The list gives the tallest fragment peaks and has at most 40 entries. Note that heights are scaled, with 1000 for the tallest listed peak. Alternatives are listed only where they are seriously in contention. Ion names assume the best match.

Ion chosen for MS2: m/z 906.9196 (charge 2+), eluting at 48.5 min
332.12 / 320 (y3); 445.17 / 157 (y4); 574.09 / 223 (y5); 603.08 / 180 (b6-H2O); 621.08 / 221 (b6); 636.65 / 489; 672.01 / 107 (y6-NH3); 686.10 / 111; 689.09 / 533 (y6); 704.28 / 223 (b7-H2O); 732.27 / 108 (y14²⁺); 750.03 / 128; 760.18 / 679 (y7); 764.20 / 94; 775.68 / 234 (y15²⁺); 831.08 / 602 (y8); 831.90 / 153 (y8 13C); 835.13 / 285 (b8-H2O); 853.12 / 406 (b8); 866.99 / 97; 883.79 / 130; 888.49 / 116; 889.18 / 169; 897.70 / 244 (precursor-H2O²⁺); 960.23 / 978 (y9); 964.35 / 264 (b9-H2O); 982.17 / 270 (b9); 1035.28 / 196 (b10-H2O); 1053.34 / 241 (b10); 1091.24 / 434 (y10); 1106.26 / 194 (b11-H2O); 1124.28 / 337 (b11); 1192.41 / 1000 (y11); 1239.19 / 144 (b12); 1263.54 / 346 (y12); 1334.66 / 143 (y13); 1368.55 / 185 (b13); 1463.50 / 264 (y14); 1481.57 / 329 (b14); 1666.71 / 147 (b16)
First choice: VYSEAATMEAADEIGQK
Probability: 99%
Elemental formula: C76H121N19O30S | Precursor mass error: -0.1 ppm | Intensity explained: 88% | Bonds covered: 14 of 16 | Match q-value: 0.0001 | Stretches of unproven order: V1-Y2, G15-Q16

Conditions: Proteolysis was carried out with trypsin. For these measurements the instrument was Orbitrap Fusion Lumos and fragmentation was done by CID. Fragment tolerance: 0.5 m/z.